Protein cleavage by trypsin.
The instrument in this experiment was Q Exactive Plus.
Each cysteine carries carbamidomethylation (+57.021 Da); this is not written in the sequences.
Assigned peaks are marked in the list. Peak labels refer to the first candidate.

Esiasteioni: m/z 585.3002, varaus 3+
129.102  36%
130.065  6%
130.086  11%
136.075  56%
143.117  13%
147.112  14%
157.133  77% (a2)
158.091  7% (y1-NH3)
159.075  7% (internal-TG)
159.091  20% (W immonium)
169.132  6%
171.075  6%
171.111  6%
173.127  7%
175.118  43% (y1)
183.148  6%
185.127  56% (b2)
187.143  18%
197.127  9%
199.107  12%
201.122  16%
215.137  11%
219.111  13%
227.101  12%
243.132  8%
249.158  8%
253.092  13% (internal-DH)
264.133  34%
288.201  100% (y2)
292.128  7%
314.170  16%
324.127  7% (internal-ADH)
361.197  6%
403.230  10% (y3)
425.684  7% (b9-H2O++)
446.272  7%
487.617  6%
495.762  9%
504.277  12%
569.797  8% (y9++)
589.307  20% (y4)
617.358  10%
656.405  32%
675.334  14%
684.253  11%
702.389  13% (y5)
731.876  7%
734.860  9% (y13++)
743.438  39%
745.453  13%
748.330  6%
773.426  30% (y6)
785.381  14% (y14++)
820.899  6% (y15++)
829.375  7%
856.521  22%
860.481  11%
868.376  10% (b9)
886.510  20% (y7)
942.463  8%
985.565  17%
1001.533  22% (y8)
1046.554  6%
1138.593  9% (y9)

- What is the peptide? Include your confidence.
  LATGSADHDIAIWDLR 99%

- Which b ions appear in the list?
  b2 and b9.